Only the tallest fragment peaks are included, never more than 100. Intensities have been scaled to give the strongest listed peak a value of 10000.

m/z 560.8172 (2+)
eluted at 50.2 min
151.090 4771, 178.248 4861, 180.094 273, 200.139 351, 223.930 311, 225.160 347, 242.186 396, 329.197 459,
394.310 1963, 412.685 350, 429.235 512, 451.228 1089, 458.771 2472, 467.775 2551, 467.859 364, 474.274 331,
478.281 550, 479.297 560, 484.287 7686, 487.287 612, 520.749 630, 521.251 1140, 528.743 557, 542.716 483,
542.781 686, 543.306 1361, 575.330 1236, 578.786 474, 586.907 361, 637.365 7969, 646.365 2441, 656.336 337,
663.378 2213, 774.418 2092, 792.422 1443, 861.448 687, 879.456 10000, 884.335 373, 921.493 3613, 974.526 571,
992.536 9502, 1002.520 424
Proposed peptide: KAFQATLRW, almost certain
Chemical formula: C53H81N15O12; Mass error: +0.8 ppm; Backbone bonds with an ion: 6 of 8; Source protein: Integrator complex assembly factor BRAT1 (BRAT1, Q6PJG6); Species: Homo sapiens; Observed mass: 1119.620 Da; Residues whose order the peaks leave open: T6-R8
What each peak is: 200.139 -> b2 | 329.197 -> b3-H2O | 458.771 -> b8++ | 575.330 -> y4 | 646.365 -> y5 | 774.418 -> y6 | 921.493 -> y7 | 974.526 -> y8-H2O | 992.536 -> y8

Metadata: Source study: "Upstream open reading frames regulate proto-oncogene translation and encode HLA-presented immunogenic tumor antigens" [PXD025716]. This sample is of Homo sapiens origin. Experimental condition: material: CD34-enriched hematopoietic progenitor cells from mobilized blood; clinical group: benign (no hematological malignancy); extract: HLA class I peptides (W6/32 immunoaffinity); method: nano-LC-MS/MS, Orbitrap Fusion Lumos, CID, positive. Digestion enzyme: none used. Peptides were fragmented with CID.